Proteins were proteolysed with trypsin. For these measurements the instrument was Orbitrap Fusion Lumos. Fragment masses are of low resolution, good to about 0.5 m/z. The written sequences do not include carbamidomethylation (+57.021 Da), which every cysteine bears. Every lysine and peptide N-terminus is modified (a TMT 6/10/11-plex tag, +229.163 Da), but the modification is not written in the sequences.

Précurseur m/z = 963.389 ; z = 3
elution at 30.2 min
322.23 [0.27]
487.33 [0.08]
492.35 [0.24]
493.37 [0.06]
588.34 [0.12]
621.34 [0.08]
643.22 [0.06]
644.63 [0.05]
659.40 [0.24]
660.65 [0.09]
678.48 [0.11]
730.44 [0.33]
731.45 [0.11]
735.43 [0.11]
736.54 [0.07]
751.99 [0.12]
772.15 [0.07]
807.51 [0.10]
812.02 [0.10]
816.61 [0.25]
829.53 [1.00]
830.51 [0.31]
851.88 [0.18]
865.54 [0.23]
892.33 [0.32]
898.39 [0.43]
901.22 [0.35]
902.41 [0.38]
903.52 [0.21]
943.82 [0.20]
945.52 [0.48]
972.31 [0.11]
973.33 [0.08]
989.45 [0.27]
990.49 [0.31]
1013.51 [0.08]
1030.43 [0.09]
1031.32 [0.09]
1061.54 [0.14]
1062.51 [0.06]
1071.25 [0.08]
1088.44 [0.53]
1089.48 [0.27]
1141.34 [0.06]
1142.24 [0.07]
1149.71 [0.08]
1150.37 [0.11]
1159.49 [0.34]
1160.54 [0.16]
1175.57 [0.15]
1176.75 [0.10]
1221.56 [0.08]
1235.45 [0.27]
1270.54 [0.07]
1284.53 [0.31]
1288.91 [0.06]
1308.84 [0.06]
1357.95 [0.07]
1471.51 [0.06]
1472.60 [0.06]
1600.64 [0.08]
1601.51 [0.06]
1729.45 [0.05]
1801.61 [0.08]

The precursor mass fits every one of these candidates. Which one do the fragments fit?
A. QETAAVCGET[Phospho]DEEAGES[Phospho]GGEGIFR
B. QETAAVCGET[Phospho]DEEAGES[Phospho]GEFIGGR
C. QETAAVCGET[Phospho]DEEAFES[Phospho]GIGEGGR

QETAAVCGET[Phospho]DEEAGES[Phospho]GGEGIFR, labeled A. In terms of matched b and y ions, the counts are 22 for A, 19 for B and 16 for C.

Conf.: very strong, 99%
What each peak is: y2 322.23; y4 492.35; y5 621.34; y6 678.48; y7 735.43; y8 902.41; y10 1088.44; y11 1159.49; y12²⁺ 644.63; y18²⁺ 1030.43; b2 487.33; b3 588.34; b4 659.40; b5 730.44; b6 829.53; b7 989.45; b9 1175.57; b11 1471.51; b12 1600.64; b13²⁺ 865.54; b14²⁺ 901.22; y9-H2O 1013.51; y10-H3PO4 990.49; y11-H3PO4 1061.54; y12-H2O 1270.54; y13-H3PO4²⁺ 660.65; y17-H3PO4 1801.61; b12-H3PO4²⁺ 751.99; b13-H3PO4²⁺ 816.61; b14-H3PO4²⁺ 851.88; b22-H3PO4²⁺ 1235.45; b23-H3PO4²⁺ 1308.84; b14-H2O²⁺ or b14-NH3²⁺ 892.33; y9 or y19-H3PO4²⁺ 1031.32; y4 M+1 493.37; b5 M+1 731.45; b6 M+1 830.51; y8 M+1 903.52; y11-H3PO4 M+1 1062.51; y10 M+1 1089.48; y11 M+1 1160.54; b9 M+1 1176.75; b11 M+1 1472.60; b12 M+1 1601.51